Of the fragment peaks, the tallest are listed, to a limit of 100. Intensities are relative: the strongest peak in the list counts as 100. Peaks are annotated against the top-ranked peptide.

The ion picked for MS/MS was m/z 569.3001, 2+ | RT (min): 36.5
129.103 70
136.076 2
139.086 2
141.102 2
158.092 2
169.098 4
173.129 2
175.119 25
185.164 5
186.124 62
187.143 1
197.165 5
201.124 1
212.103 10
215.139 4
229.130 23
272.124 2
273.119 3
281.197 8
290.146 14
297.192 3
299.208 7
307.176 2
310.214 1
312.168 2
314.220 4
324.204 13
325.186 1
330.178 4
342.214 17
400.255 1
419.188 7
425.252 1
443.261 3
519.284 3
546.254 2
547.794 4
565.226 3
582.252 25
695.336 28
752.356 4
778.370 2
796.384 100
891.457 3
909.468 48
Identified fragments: 175.119 = y1 | 290.146 = y2 | 419.188 = y3 | 582.252 = y4 | 695.336 = y5 | 796.384 = y6 | 909.468 = y7 | 519.284 = y8²⁺ | 229.130 = b2 | 342.214 = b3 | 443.261 = b4 | 158.092 = y1-NH3 | 273.119 = y2-NH3 | 565.226 = y4-NH3 | 778.370 = y6-H2O | 891.457 = y7-H2O | 212.103 = b2-NH3 | 324.204 = b3-H2O | 325.186 = b3-NH3 | 425.252 = b4-H2O | 314.220 = a3 | 187.143 = internal IT-CO | 215.139 = internal IT | 136.076 = Y immonium
Matches: {"[Carbamyl]-GKITLYEDR": "more likely than not, 80%", "GK[Carbamyl]ITLYEDR": "less likely, 5%"}
Source protein: Gamma-crystallin D (CRYGD, P07320); Protein positions: 2-10; Taxon: Homo sapiens; Measured neutral mass: 1136.586 Da

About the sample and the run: The sample was taken from Homo sapiens. Sample conditions: material: lens fiber cells; extract: urea-soluble fraction; lens region: inner nucleus. Protease used: trypsin. Data were collected with HCD fragmentation on Q Exactive.